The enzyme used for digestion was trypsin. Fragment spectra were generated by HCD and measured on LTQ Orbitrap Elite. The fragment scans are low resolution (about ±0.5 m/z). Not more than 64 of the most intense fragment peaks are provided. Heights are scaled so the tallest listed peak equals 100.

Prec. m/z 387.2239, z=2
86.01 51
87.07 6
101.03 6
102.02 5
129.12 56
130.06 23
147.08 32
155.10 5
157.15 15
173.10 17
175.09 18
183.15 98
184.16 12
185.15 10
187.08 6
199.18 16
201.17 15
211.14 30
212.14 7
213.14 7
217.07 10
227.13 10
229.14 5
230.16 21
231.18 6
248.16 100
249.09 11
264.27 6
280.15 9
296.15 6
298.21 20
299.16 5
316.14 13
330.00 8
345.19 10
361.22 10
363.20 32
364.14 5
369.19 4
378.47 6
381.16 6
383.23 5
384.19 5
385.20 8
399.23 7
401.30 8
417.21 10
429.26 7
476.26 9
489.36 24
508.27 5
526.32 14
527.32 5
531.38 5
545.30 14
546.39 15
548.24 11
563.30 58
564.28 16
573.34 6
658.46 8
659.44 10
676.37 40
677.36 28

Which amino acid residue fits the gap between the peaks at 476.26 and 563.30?
The gap is 87.04, which matches serine (S), residue mass 87.03.

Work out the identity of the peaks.
147.08  y1+
248.16  y2+
363.20  y3+
476.26  y4+
563.30  y5+
676.37  y6+
211.14  b2+
298.21  b3+
526.32  b5+
129.12  y1-H2O+
230.16  y2-H2O+
345.19  y3-H2O+
545.30  y5-H2O+
658.46  y6-H2O+
280.15  b3-H2O+
508.27  b5-H2O+
183.15  a2+
383.23  a4+
86.01  imm L/I
364.14  y3+ 13C
527.32  b5+ 13C
564.28  y5+ 13C

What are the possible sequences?
PLSIDTK
Assignment confidence: 0.99

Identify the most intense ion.
m/z 248.16: y2+, the last 2 residues (TK), charge 1+.

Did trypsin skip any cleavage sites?
The peptide contains none.

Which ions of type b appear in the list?
b2, b3 and b5.

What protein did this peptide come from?
SLH domain-containing protein (Ccel_3398, B8I1Q1, Ruminiclostridium cellulolyticum), residues 699 to 705 (shared; other genes: 1).